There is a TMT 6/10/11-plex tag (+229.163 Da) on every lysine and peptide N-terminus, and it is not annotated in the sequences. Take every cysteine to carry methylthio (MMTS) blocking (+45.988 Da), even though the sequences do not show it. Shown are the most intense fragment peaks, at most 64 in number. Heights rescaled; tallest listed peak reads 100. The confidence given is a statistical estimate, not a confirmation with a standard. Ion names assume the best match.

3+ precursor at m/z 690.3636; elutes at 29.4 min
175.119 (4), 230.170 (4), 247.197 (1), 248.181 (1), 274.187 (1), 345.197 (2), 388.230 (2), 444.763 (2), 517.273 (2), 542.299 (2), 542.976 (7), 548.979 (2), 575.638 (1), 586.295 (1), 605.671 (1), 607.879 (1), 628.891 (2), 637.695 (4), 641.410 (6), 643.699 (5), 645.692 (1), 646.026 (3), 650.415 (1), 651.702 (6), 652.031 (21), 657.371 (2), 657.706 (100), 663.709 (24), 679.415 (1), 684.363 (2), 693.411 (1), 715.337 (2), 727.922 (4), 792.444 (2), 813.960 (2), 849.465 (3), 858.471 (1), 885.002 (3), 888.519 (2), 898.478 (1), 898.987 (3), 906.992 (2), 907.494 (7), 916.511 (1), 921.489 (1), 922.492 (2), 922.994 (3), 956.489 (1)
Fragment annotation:
- y(1), 175.119
- tag ion, 230.170
- y(2), 274.187
- b(1), 345.197
- y(3), 388.230
- b(4)++, 444.763
- y(4), 517.273
- y(9)-H3PO4++, 542.299
- y(12)+++, 575.638
- y(5)-H3PO4, 586.295
- b(7)++, 628.891
- precursor-H3PO4+++, 657.706
- precursor-H2O+++, 684.363
- b(8)++, 693.411
- y(6)-H3PO4, 715.337
- b(9)-H3PO4++, 727.922
- b(10)-H3PO4++, 792.444
- y(12)-H3PO4++, 813.960
- b(11)-H3PO4++, 849.465
- b(4), 888.519
Rank 1: DKGEVIRES(+79.97)ENVR - 0.99
Chemical formula: C78[13C]8H148N23[15N]2O31P; Monoisotopic mass: 2068.0720 Da; Precursor mass error: -1.5 ppm; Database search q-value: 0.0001; From protein: Titin (Ttn, A2ASS6); Precursor neutral mass: 2068.069 Da; Stretches of unproven order: K2-E4, V5-R7

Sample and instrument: The sample material stems from Mus musculus. Sample details: strain: C57BL/6J; material: quadriceps muscle; extract: TiO2 phosphopeptide enrichment (acetyl-lysine flow-through); sex: male; mixed groups: young, aged, aged + Corylin, pooled reference. Enzyme: trypsin. MS instrument: Orbitrap Fusion Lumos.